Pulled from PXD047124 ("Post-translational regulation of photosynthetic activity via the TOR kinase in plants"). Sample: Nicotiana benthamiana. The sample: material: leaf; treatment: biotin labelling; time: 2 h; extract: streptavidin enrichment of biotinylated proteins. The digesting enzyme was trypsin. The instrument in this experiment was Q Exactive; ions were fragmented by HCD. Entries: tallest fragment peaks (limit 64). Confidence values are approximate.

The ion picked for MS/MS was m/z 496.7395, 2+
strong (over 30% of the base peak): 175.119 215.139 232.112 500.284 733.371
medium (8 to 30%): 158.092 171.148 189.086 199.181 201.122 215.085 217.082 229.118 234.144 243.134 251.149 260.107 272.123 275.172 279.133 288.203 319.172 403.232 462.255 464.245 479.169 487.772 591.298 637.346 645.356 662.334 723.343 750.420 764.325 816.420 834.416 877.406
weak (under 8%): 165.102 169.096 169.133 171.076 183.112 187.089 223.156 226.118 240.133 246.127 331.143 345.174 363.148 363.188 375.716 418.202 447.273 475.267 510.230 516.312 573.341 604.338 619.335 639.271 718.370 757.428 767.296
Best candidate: C(cam)VAAEVESK
ID confidence: firm, 99%
Modified residues: carbamidomethylation on C1 | Calculated monoisotopic mass: 991.4644 Da | Error: +0.0 ppm | Matched intensity: 32% | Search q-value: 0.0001 | Residues whose order the peaks leave open: C1-V2, S8-K9
Matched peaks: a2+ = 232.11, y2+ = 234.14, b2+ = 260.11, internal-AAE = 272.12, b3+ = 331.14, y3-H2O+ = 345.17, y3+ = 363.19, y4+ = 462.26, y5+ = 591.30, y6+ = 662.33, y7+ = 733.37